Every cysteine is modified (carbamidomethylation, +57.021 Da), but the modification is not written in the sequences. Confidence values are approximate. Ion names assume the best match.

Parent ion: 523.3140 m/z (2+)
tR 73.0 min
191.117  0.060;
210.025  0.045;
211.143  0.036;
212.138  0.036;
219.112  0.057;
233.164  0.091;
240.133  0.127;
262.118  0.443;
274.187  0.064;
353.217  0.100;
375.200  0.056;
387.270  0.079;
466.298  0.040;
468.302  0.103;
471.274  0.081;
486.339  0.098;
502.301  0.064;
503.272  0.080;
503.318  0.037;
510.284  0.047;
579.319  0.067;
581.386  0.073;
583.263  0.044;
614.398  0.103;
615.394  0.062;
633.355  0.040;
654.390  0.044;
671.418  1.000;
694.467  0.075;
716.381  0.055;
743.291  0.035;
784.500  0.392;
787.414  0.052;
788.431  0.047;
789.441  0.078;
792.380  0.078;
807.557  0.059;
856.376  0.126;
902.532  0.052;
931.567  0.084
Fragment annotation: 274.19 y2; 387.27 y3; 486.34 y4; 614.40 y5; 671.42 y6; 784.50 y7; 931.57 y8; 262.12 b2; 375.20 b3; 654.39 y6-NH3
Candidates: {"(carb)-AFLGQVLVR": "highly likely"}
Mods: carbamylation on the N-terminus
Elemental formula: C48H80N14O12
Error: +5.2 ppm
Explained intensity: 55%
Stretches of unproven order: V8-R9

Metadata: Organism(s): Homo sapiens. Sample details: strain: BT-474; material: cultured breast cancer cells; extract: full proteome, hydrophilic strong anion exchange fractionation; fraction: 2. Digestion was done with trypsin. These are HCD spectra.